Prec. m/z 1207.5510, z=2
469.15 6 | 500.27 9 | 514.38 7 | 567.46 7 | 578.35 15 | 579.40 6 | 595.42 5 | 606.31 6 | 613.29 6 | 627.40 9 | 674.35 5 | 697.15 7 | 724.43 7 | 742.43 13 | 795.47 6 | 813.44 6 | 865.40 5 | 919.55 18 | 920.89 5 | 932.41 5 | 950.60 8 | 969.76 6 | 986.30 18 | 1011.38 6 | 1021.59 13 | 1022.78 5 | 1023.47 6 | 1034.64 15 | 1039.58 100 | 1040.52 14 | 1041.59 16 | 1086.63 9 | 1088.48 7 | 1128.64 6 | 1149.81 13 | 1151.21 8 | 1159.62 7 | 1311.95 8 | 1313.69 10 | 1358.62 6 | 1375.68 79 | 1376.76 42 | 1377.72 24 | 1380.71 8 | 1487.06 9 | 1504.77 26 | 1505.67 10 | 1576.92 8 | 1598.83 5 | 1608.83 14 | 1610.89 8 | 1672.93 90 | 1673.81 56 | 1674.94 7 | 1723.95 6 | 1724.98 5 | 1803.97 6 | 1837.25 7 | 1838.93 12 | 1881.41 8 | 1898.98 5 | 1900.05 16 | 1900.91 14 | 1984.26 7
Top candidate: IESDAPEPAEPEDDLDIM[+15.9949]LGNK (99%)
Calculated monoisotopic mass: 2413.0843 Da | Share of listed intensity explained: 65% | Bonds covered: 13 of 21 | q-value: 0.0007 | Precursor neutral mass: 2413.087 Da | Residues the ladder does not order: S3-A5, P8-A9, P11-E12, M18-K22
Peak annotations: 578.35 y5 | 579.40 y5 isotope | 595.42 b6-H2O | 613.29 b6 | 724.43 b7-H2O | 742.43 b7 | 919.55 y8 | 1021.59 b10-H2O | 1022.78 b10-H2O isotope | 1034.64 y9 | 1039.58 b10 | 1040.52 b10 isotope | 1086.63 y20++ | 1149.81 y10 | 1151.21 y21++ | 1358.62 y12-NH3 | 1375.68 y12 | 1376.76 y12 isotope | 1380.71 b13 | 1504.77 y13 | 1505.67 y13 isotope | 1608.83 b15 | 1672.93 y15 | 1673.81 y15 isotope | 1723.95 b16 | 1724.98 b16 isotope | 1898.98 y17

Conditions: The digest was prepared with trypsin. Note that the instrument was LTQ Orbitrap Elite. Fragment masses are of low resolution, good to about 0.5 m/z.